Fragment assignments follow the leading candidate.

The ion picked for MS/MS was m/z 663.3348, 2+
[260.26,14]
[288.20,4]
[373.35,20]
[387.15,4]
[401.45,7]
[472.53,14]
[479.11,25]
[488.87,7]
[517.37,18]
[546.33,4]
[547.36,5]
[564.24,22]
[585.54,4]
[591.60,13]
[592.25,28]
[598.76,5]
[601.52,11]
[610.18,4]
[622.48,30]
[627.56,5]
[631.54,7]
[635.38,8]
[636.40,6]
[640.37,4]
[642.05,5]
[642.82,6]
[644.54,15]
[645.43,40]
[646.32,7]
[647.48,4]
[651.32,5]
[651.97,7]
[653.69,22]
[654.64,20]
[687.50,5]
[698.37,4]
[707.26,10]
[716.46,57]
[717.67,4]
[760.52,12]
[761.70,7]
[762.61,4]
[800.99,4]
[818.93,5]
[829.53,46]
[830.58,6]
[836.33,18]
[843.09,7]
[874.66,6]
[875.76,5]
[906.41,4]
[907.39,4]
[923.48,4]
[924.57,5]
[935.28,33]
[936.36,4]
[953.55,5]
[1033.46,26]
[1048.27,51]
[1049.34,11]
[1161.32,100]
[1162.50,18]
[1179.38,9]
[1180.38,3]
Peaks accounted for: 260.26 = y2, 373.35 = y3, 472.53 = y4, 479.11 = b4-H2O, 488.87 = y8(2+), 517.37 = y9(2+), 592.25 = b5-H2O, 601.52 = y5, 610.18 = b5, 698.37 = y6-H2O, 707.26 = b6-H2O, 716.46 = y6, 829.53 = y7, 830.58 = y7 M+1, 836.33 = b7-H2O, 953.55 = b8
ID: EYGM[Oxidation]IDEVLIK 0.99
Theoretical neutral mass: 1324.6585 Da
Precursor mass error: -2.6 ppm
Matched intensity: 33%
Bonds covered: 8 of 10
Species: Bacteroides thetaiotaomicron

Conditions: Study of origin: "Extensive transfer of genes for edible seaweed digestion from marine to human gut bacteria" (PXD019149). Source organism: Bacteroides thetaiotaomicron. Bacteroides thetaiotaomicron strain 3731 was grown on seaweed-derived carrageenan or galactose as the sole carbon source, in triplicate. Soluble, secreted and membrane proteomes were enriched and analysed by LC-MS/MS to find proteins used in seaweed polysaccharide degradation. Recorded for this sample: strain: 3731. The proteins had been digested by trypsin. Acquisition details: instrument LTQ Orbitrap Classic, fragmentation CID. Fragments were measured at unit resolution, so match them within 0.5 m/z.